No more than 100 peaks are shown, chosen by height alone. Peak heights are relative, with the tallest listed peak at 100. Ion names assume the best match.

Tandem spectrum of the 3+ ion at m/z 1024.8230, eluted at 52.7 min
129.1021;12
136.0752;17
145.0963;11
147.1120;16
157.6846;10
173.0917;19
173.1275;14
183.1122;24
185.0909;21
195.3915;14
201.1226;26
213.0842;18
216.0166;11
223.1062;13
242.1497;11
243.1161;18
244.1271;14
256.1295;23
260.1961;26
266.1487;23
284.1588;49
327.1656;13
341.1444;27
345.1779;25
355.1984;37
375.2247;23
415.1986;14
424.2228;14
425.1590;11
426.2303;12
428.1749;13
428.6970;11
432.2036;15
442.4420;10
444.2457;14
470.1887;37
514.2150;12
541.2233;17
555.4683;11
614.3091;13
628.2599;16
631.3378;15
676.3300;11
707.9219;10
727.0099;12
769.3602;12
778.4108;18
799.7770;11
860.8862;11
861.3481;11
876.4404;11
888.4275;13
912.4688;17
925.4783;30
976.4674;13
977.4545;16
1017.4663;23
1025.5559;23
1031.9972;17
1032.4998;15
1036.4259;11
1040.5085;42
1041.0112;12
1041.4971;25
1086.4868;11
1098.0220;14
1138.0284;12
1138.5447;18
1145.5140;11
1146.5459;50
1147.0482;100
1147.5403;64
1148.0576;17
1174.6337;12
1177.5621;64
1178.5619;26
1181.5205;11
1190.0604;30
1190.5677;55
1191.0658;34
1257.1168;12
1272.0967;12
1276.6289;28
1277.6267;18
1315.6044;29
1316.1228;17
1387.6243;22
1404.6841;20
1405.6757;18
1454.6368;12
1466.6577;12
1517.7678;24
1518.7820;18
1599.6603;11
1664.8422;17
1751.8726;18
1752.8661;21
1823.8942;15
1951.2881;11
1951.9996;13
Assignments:
y1-H2O: 129.10
imm. Y: 136.08
y1: 147.11
a2: 173.13
b2-H2O: 183.11
b2: 201.12
int(TAA): 244.13
y2: 260.20
b3-H2O: 284.16
int(PDQ): 341.14
int(TTAA): 345.18
b4-H2O: 355.20
y3: 375.22
b5-H2O: 426.23
int(SPDQ): 428.17
b5: 444.25
int(PDQE): 470.19
int(PDQEA): 541.22
y5-NH3: 614.31
int(PDQEAS): 628.26
y5: 631.34
b7-H2O: 676.33
y6: 778.41
y14++: 876.44
y7: 925.48
y16++: 976.47
y17-NH3++: 1032.00
y17-NH3++ isotope: 1032.50
y8: 1040.51
y18++: 1098.02
y19-NH3++: 1138.03
y19++: 1146.55
y19++ isotope: 1147.05
y19++ 2nd isotope: 1147.54
y9: 1177.56
y9 isotope: 1178.56
y20++: 1190.06
y20++ isotope: 1190.57
y20++ 2nd isotope: 1191.07
y10: 1276.63
y10 isotope: 1277.63
y11: 1404.68
y11 isotope: 1405.68
y12: 1517.77
y12 isotope: 1518.78
y13: 1664.84
y14: 1751.87
y14 isotope: 1752.87
Best match: VTTAASYSPDQEASFLQVHDFFQQDLK (confidence 0.99)
PTMs: none; Molecular formula: C138H202N34O46; Mass error: -1.3 ppm; Share of listed intensity explained: 62%; Bonds covered: 19 of 26; Stretches of unproven order: V1-T2, T3-A5, S6-Y7, D10-Q11, E12-A13

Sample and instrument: Sample conditions: run type: standard. Fragmentation method: HCD. These are synthetic peptides, not a digest.